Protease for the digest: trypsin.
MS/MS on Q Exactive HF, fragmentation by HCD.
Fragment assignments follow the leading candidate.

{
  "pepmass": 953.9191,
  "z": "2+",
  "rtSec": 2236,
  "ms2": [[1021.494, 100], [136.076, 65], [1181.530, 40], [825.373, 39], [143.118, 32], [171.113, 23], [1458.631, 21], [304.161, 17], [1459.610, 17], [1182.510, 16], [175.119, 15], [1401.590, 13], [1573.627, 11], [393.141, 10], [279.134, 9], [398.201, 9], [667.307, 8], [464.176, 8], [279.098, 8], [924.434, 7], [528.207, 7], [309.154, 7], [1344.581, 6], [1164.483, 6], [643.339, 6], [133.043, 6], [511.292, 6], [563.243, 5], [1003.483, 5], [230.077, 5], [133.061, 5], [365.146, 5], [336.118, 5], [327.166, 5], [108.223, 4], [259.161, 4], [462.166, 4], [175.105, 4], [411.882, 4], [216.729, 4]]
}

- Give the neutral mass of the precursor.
  In daltons, 1905.824, from (m/z − 1.00728) × 2.

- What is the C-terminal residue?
  It is arginine (R).

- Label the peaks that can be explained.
  175.119 -> y1 +R, 304.161 -> y2 +E, 667.307 -> y5 +SFE, 825.373 -> y7 +GT, 924.434 -> y8 +V, 1021.494 -> y9 +P, 1181.530 -> y10 +C(+57.02), 1344.581 -> y11 +Y, 1401.590 -> y12 +G, 1458.631 -> y13 +G, 171.113 -> b2 +AV, 563.243 -> b6, 1003.483 -> y9-18, 1164.483 -> y10-17, 143.118 -> a2, 230.077 -> internal DGG, 279.098 -> internal YD, 336.118 -> internal YDG, 393.141 -> internal YDGG, 133.043 -> imm C(cam), 136.076 -> imm Y

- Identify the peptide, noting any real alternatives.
  AVYDGGYC(+57.02)PVGTSFEER
Estimated probability: 99%
Runners-up: n/a

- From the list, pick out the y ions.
  y1, y2, y5, y7, y8, y9, y10, y11, y12 and y13.